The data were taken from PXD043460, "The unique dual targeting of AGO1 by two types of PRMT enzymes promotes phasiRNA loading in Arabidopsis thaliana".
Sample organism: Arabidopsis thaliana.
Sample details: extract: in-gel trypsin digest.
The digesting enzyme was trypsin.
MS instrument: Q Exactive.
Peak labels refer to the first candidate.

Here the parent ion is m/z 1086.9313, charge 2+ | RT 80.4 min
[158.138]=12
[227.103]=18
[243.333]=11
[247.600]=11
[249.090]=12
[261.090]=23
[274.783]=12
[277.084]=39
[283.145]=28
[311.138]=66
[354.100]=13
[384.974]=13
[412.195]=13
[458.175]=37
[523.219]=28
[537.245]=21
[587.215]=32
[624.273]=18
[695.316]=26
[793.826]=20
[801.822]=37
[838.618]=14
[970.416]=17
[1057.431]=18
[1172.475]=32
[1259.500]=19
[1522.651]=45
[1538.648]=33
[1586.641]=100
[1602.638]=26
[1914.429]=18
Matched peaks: int(EP) (227.103), int(M(+15.99)E-CO) (249.090), int(M(+15.99)E) (277.084), a2 (283.145), b2 (311.138), b3 (458.175), b4-CH4SO (523.219), y5 (537.245), b4 (587.215), y6 (624.273), y7 (695.316), y16²⁺ (793.826), y10 (970.416), y11 (1057.431), y12 (1172.475), y13 (1259.500), y16-CH4SO (1522.651), y16 (1586.641)
Candidates: {"FYM(+15.99)EPETSDSGSMASGSM(+15.99)AR": "firm, 99%"}
Mass error: +1.6 ppm
Explained intensity: 71%
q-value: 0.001
Precursor neutral mass: 2171.848 Da